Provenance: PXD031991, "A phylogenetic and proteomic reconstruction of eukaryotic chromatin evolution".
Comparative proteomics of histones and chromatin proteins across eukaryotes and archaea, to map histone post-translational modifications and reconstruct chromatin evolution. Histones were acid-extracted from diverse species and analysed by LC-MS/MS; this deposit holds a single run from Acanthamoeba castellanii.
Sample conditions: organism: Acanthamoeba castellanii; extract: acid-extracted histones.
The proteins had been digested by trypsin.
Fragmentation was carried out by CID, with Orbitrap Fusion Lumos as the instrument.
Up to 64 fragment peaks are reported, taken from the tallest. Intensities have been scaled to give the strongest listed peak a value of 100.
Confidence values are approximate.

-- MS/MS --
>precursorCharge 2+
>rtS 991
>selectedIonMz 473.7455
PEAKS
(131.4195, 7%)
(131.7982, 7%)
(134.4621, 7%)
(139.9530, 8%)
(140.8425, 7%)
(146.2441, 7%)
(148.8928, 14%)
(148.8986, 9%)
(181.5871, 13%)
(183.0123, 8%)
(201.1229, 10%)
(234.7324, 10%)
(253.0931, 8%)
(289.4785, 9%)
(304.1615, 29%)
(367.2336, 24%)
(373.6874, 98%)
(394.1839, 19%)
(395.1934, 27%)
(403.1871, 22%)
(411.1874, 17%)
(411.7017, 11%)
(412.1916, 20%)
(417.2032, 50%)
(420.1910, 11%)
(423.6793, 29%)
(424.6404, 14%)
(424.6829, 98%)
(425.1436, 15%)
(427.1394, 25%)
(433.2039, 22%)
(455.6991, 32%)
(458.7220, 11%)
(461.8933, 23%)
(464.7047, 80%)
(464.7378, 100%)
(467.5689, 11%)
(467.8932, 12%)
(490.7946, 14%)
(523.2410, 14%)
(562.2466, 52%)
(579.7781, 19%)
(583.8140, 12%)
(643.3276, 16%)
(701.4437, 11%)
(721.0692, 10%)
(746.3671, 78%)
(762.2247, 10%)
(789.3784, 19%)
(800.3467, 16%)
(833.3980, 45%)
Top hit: LSK[Propionyl]EEER - 90%
Modified residues: propionylation on K3; Elemental formula: C39H67N11O16; Mass error: -0.3 ppm; Intensity explained: 42%; Bonds covered: 5 of 6; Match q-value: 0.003; Measured neutral mass: 945.476 Da; Order not fixed by the main ion series: E6-R7
Peak assignments:
304.16,y2
433.20,y3
562.25,y4
746.37,y5
373.69,y5++
833.40,y6
417.20,y6++
201.12,b2
643.33,b5
367.23,b3-H2O
464.74,precursor-H2O++